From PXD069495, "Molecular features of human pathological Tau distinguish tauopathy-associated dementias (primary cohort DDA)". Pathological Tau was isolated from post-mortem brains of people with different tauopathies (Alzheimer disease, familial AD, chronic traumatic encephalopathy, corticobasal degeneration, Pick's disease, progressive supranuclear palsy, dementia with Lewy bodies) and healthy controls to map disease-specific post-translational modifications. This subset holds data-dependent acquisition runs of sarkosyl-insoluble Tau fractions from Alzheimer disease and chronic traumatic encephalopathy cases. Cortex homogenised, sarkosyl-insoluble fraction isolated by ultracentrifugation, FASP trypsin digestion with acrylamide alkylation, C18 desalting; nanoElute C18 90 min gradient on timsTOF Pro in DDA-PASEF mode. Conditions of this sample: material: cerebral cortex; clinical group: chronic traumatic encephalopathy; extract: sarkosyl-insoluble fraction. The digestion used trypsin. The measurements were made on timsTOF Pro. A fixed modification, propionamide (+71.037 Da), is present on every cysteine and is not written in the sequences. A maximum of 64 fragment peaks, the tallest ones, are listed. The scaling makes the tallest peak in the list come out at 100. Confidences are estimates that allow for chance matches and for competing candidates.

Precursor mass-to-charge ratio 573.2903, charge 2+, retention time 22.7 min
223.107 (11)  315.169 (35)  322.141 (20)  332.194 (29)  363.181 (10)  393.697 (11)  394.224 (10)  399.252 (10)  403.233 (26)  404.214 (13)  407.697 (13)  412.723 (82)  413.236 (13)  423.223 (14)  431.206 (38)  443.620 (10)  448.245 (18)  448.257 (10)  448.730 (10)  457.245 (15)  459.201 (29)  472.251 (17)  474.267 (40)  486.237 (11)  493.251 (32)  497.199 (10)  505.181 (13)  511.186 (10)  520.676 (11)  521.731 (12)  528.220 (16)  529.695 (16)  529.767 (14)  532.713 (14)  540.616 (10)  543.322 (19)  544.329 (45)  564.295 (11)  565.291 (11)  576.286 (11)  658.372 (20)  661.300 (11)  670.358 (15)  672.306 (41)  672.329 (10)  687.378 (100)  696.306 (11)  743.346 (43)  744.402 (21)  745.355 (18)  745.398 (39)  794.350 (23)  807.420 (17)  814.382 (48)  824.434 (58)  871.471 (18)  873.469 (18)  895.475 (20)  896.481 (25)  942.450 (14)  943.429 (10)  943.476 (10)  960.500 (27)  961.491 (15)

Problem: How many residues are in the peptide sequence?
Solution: 11 residues in total.

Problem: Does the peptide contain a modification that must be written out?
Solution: No reportable modification.

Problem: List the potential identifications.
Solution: SYAHNVAAQGK (99%)

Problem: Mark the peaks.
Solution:
a2 223.107
y3-NH3 315.169
b3 322.141
y3 332.194
y4 403.233
y8-NH3++ 404.214
b8++ 407.697
y8++ 412.723
a4 431.206
y9++ 448.245
y5-NH3 457.245
b4 459.201
y5 474.267
y10++ 529.767
y7-NH3 670.358
b6 672.306
y7 687.378
b7 743.346
y8-NH3 807.420
b8 814.382
y8 824.434
y9 895.475
b9 942.450

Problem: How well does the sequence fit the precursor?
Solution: The calculated m/z equals 573.2885; accordingly, the error equals +3.1 ppm.

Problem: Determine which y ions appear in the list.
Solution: y3, y4, y5, y7, y8, y9 and y10.

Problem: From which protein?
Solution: Rab GDP dissociation inhibitor alpha (GDI1, P31150), residues 338 to 348.

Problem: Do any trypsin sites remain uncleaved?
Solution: Missed cleavages: none.